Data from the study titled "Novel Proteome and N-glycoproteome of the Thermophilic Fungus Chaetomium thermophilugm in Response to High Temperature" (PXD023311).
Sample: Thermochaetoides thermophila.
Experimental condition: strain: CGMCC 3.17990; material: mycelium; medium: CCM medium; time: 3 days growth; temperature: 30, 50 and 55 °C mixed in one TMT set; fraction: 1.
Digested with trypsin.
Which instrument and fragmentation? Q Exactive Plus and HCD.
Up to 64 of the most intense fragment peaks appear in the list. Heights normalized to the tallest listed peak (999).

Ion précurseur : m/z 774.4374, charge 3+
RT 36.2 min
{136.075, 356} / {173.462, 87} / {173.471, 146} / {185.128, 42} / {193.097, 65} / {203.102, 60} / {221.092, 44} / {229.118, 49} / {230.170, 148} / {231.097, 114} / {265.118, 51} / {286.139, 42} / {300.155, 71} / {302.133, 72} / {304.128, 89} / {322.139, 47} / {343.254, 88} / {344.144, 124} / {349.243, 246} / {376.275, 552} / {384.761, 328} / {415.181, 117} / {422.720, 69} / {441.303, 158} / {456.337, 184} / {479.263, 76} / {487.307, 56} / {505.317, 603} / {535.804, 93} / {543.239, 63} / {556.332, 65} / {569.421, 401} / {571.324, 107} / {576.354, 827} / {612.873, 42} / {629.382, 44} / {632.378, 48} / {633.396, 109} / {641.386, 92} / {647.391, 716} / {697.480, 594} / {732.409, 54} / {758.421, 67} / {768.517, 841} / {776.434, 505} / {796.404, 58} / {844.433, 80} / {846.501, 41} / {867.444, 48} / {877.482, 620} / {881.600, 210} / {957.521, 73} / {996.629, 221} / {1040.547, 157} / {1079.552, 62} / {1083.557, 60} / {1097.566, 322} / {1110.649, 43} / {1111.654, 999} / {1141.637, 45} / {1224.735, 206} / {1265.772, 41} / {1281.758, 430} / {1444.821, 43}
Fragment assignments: 376.275: y1 +K(tmt), 505.317: y2 +E, 576.354: y3 +A, 647.391: y4 +A, 776.434: y5 +E, 877.482: y6 +T, 1040.547: y7 +Y, 1097.566: y8 +G, 343.254: b1 +(tmt)-I, 456.337: b2 +L, 569.421: b3 +I, 697.480: b4 +Q, 768.517: b5 +A, 881.600: b6 +L, 996.629: b7 +D, 1111.654: b8 +D, 1224.735: b9 +L, 1281.758: b10 +G, 1444.821: b11 +Y, 487.307: y2-H2O, 629.382: y4-H2O, 758.421: y5-H2O, 1079.552: y8-H2O, 185.128: internal-AL, 193.097: internal-GY-CO, 203.102: internal-TE-CO, 221.092: internal-GY, 229.118: internal-LD, 231.097: internal-TE, 265.118: internal-YT, 286.139: internal-DLG, 300.155: internal-ALD, 302.133: internal-TEA, 304.128: internal-GYT-H2O, 322.139: internal-GYT, 344.144: internal-LDD, 415.181: internal-ALDD, 136.075: immonium Y, 230.170: tag ion
Hits:
1) (tmt)-ILIQALDDLGYTEAAEK(tmt) (confidence 0.99)
Chemical formula: C99[13C]8H175N21[15N]2O33
Matched intensity: 82%
From protein: CTLH domain-containing protein (CTHT_0061820, G0SFF1)
Position in protein: 264-280
Species: Chaetomium thermophilum
Neutral mass: 2320.290 Da
Order not fixed by the main ion series: none